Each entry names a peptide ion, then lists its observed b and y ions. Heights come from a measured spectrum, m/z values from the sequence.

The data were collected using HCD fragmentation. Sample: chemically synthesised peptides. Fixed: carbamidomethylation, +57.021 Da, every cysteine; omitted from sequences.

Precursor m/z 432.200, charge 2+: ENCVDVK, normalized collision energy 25
    361.208; 999 = y3
    246.181; 754 = y2
    620.307; 539 = y5
    147.113; 454 = y1
    460.277; 358 = y4
    310.657; 141 = y5^2
    734.350; 95 = y6
    244.093; 49 = b2
    367.679; 42 = y6^2
    404.123; 38 = b3
    618.219; 26 = b5

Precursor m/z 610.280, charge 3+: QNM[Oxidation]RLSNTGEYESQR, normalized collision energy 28
    682.315; 999 = y5
    868.380; 779 = y7
    519.252; 608 = y4
    390.210; 482 = y3
    811.358; 342 = y6
    341.661; 222 = y5^2
    642.297; 208 = y11^2
    969.427; 172 = y8
    850.886; 160 = y14^2
    793.865; 145 = y13^2
    574.262; 133 = b10^2
    481.230; 100 = b8^2
    175.119; 95 = y1
    860.404; 89 = b7
    430.706; 85 = b7^2
    720.347; 84 = y12^2
    1083.470; 83 = y9
    509.740; 77 = b9^2
    485.217; 65 = y8^2
    746.361; 50 = b6
    1147.516; 49 = b10
    303.178; 47 = y2
    1170.502; 46 = y10
    243.109; 27 = b2
    1018.473; 26 = b9
    961.452; 21 = b8
    655.793; 21 = b11^2
    390.144; 21 = b3
    659.329; 20 = b5
    542.239; 16 = y9^2
    373.684; 13 = b6^2
    406.183; 12 = y6^2

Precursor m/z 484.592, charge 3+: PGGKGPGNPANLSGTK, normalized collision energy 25
    394.219; 999 = y8^2
    677.857; 854 = y15^2
    787.431; 601 = y8
    619.341; 540 = y6
    665.337; 359 = b8
    417.217; 277 = b10^2
    381.698; 192 = b9^2
    690.378; 183 = y7
    333.172; 180 = b8^2
    649.347; 169 = y14^2
    474.238; 148 = b11^2
    551.294; 144 = b7
    479.751; 124 = y10^2
    147.113; 116 = y1
    392.214; 106 = y4
    505.298; 100 = y5
    528.278; 81 = y11^2
    155.081; 68 = b2
    276.150; 63 = b7^2
    305.182; 57 = y3
    653.331; 54 = b15^2
    340.198; 53 = b4
    397.219; 49 = b5
    530.780; 45 = b12^2
    556.788; 44 = y12^2
    451.241; 43 = y9^2
    602.807; 31 = b14^2
    212.103; 28 = b3
    248.160; 27 = y2
    310.174; 26 = y6^2
    574.296; 22 = b13^2
    1112.569; 21 = y12

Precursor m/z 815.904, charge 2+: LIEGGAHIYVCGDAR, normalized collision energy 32
    246.156; 999 = y2
    840.367; 983 = y7
    953.451; 686 = y8
    702.820; 529 = y13^2
    1404.632; 466 = y13
    1090.510; 427 = y9
    638.299; 405 = y12^2
    678.357; 353 = b7
    759.362; 297 = y14^2
    1275.590; 293 = y12
    791.441; 222 = b8
    175.119; 218 = y1
    545.759; 204 = y9^2
    677.304; 178 = y6
    1385.652; 161 = b13
    578.235; 151 = y5
    227.175; 145 = b2

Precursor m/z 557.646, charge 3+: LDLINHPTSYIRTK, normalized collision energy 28
    721.909; 999 = y12^2
    779.423; 846 = y13^2
    665.367; 386 = y11^2
    608.825; 318 = y10^2
    229.118; 302 = b2
    965.541; 202 = y8
    342.202; 100 = b3
    551.804; 99 = y9^2
    483.274; 77 = y8^2
    706.388; 28 = b6
    868.489; 21 = y7
    767.441; 21 = y6
    517.346; 20 = y4
    680.409; 19 = y5
    404.262; 16 = y3
    147.113; 14 = y1
    1102.600; 12 = y9
    1216.643; 10 = y10
    340.708; 7 = y5^2
    762.912; 7 = b13^2
    248.160; 3 = y2

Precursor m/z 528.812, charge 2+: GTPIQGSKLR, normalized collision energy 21
    449.777; 999 = y8^2
    688.410; 88 = y6
    560.352; 85 = y5
    898.547; 68 = y8
    159.076; 31 = b2
    497.272; 25 = b5
    369.213; 23 = b4
    801.494; 18 = y7
    175.119; 16 = y1
    503.330; 9 = y4
    500.301; 6 = y9^2
    882.504; 6 = b9
    288.203; 5 = y2
    416.298; 5 = y3
    554.293; 4 = b6
    344.709; 4 = y6^2
    769.420; 3 = b8

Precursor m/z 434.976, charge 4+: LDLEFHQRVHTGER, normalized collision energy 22
    541.938; 999 = y13^3
    503.595; 664 = y12^3
    229.118; 98 = b2
    465.901; 84 = y11^3
    422.887; 83 = y10^3
    633.826; 38 = y10^2
    491.762; 36 = y8^2
    560.292; 34 = y9^2
    698.347; 31 = y11^2
    698.358; 31 = y6
    373.864; 12 = y9^3
    462.231; 11 = y4
    427.733; 11 = y7^2
    175.119; 7 = y1
    599.290; 5 = y5
    361.183; 5 = y3
    342.202; 4 = b3
    231.619; 4 = y4^2
    300.148; 4 = y5^2
    638.333; 3 = b10^2
    471.245; 3 = b4
    425.891; 2 = b10^3
    304.162; 1 = y2
    459.574; 1 = b11^3
    521.595; 1 = b13^3
    349.683; 1 = y6^2
    478.581; 1 = b12^3
    569.804; 1 = b9^2
    520.270; 1 = b8^2
    380.205; 1 = b9^3

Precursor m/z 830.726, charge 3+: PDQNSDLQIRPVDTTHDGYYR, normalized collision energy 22
    740.352; 999 = y12^2
    558.267; 975 = y4
    213.087; 794 = b2
    917.466; 750 = y15^2
    1075.517; 745 = y18^2
    341.146; 716 = b3
    1197.059; 501 = y20^2
    1018.495; 430 = y17^2
    1012.448; 426 = y8
    455.188; 410 = b4
    657.247; 398 = b6
    860.924; 373 = y14^2
    739.865; 349 = b13^2
    974.979; 348 = y16^2
    1139.546; 333 = y19^2
    966.956; 326 = b17^2
    1076.998; 317 = b19^2
    584.291; 316 = b10^2
    796.894; 310 = y13^2
    506.728; 251 = y8^2
    898.390; 166 = b8
    662.302; 149 = y11^2
    673.294; 146 = y5
    1011.474; 133 = b9
    542.221; 115 = b5
    840.913; 111 = b15^2
    1323.596; 97 = y11
    405.680; 82 = y6^2
    682.352; 80 = b12^2
    175.119; 75 = y1

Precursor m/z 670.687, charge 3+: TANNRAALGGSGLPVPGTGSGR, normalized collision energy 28
    827.437; 999 = y9
    631.316; 657 = y7
    316.162; 379 = y7^2
    1183.618; 256 = b13
    1070.534; 239 = b12
    535.771; 172 = b12^2
    414.222; 150 = y9^2
    592.313; 72 = b13^2
    812.437; 68 = b8
    699.353; 46 = b7
    1379.739; 45 = b15
    534.263; 44 = y6
    730.384; 44 = y8
    507.260; 42 = b11^2
    640.839; 38 = b14^2
    628.316; 32 = b6
    869.459; 28 = b9
    463.744; 24 = b10^2
    1013.512; 23 = b11
    175.119; 20 = y1
    477.242; 19 = y5
    997.543; 19 = y11
    919.485; 16 = y20^2
    376.194; 16 = y4
    173.092; 15 = b2
    690.373; 15 = b15^2
    470.764; 13 = y10^2
    435.233; 10 = b9^2
    557.279; 10 = b5

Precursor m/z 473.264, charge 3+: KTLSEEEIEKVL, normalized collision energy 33
    132.102; 999 = y1
    488.308; 648 = y4
    359.265; 487 = y3
    559.309; 451 = b5
    688.351; 350 = b6
    817.394; 326 = b7
    301.200; 249 = y5^2
    601.392; 240 = y5
    343.234; 234 = b3
    231.170; 189 = y2
    430.266; 154 = b4
    230.150; 110 = b2
    465.743; 103 = b8^2
    930.478; 90 = b8
    730.435; 83 = y6
    1059.520; 63 = b9
    643.846; 39 = b11^2
    344.679; 18 = b6^2
    859.477; 15 = y7
    530.264; 13 = b9^2
    280.158; 10 = b5^2
    594.311; 9 = b10^2
    538.280; 9 = y9^2

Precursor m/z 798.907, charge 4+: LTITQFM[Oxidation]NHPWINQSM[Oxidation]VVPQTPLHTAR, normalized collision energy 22
    1020.559; 999 = y9
    955.802; 941 = y24^3
    993.497; 726 = y25^3
    510.783; 708 = y9^2
    879.434; 370 = y22^3
    215.139; 360 = b2
    922.120; 317 = y23^3
    1037.498; 280 = b17^2
    830.411; 147 = y21^3
    847.936; 130 = y15^2
    726.885; 124 = y13^2
    694.399; 119 = y6
    870.930; 114 = b14^2
    1027.180; 113 = y26^3
    987.964; 110 = b16^2
    429.271; 69 = b4
    790.914; 68 = y14^2
    560.317; 62 = y10^2
    749.879; 57 = b12^2
    914.446; 55 = b15^2
    557.329; 50 = b5
    683.369; 47 = y12^2